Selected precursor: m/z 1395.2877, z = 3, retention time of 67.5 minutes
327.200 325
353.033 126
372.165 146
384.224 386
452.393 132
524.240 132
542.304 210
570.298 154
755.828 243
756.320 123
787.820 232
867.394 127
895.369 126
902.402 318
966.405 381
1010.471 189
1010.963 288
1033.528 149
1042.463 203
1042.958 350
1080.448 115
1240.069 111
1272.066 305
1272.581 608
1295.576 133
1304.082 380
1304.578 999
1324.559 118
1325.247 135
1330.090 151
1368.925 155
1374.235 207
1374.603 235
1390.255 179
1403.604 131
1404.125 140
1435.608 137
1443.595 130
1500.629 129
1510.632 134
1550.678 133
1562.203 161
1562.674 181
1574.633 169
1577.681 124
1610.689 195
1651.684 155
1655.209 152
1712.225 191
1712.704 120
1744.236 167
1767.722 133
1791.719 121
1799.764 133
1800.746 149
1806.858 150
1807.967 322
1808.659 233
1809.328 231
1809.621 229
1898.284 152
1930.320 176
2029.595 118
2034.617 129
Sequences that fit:
#1 NVLGWQDANSTEFDPTTSHPVVVDMPEHNPGQM(ox)GGTM(ox)R (0.60)
Interpreted peaks:
b3: 327.200
int(GWQ): 372.165
b4: 384.224
int(PTTSH): 524.240
a5: 542.304
b5: 570.298
y14-CH4SO++: 755.828
y14++: 787.820
b8-NH3: 867.394
y9-CH4SO: 902.402
y9: 966.405
y19-CH4SO++: 1010.471
y19++: 1042.463
y19++ isotope: 1042.958
y10: 1080.448
y24-NH3++: 1295.576
y24++: 1304.082
y24++ isotope: 1304.578
y13: 1443.595
y14-CH4SO: 1510.632
y14: 1574.633
b14: 1577.681

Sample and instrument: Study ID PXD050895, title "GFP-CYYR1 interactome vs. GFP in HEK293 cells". This sample is of Homo sapiens origin. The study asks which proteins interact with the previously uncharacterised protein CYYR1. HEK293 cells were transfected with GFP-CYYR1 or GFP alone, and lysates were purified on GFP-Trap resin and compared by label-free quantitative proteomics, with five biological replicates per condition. The sample: strain: HEK293; material: cell lysate; extract: GFP-Trap affinity pull-down. Cleavage enzyme: trypsin. Spectra from Q Exactive HF-X, fragmentation method HCD.